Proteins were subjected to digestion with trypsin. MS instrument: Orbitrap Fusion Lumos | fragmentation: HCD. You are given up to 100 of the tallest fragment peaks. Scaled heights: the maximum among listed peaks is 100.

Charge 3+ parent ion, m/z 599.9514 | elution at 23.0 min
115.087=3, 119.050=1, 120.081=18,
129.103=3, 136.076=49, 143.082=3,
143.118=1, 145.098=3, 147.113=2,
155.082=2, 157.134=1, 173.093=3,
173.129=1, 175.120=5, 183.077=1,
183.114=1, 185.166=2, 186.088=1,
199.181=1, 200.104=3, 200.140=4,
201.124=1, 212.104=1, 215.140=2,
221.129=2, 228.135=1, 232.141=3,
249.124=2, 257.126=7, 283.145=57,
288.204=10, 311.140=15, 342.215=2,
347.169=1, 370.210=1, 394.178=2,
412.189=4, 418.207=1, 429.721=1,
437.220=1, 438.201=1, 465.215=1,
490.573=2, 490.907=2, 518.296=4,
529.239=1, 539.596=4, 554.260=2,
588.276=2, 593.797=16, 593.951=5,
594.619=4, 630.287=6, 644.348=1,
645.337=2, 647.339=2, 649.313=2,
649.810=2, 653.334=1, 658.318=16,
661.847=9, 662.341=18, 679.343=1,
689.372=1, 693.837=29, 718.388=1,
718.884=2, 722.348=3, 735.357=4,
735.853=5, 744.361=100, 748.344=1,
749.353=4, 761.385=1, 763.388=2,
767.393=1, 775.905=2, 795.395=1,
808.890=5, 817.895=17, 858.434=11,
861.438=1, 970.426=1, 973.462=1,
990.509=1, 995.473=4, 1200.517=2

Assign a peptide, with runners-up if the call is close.
YFTAEGRDPNETELR (confidence 0.99)

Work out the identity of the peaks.
175.120 is y1; 288.204 is y2; 518.296 is y4; 647.339 is y5; 761.385 is y6; 858.434 is y7; 429.721 is y7^2; 973.462 is y8; 593.797 is y10^2; 658.318 is y11^2; 693.837 is y12^2; 744.361 is y13^2; 817.895 is y14^2; 311.140 is b2; 412.189 is b3; 649.313 is y11-18^2; 649.810 is y11-17^2; 735.357 is y13-18^2; 735.853 is y13-17^2; 808.890 is y14-18^2; 394.178 is b3-18; 465.215 is b4-18; 283.145 is a2; 593.951 is parent-18^3; 145.098 is internal-TA-28; 155.082 is internal-TA-18; 173.093 is internal-TA; 212.104 is internal-PN; 221.129 is internal-FT-28; 249.124 is internal-FT; 120.081 is imm. F; 136.076 is imm. Y

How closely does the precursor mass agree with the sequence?
Error in ppm: -0.3 (calculated m/z 599.9516).

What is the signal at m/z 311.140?
The signal at m/z 311.140 is annotated b2: the first 2 residues (YF), charge 1+.

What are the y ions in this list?
y1, y2, y4, y5, y6, y7, y8, y10, y11, y12, y13 and y14.

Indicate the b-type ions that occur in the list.
b2 and b3.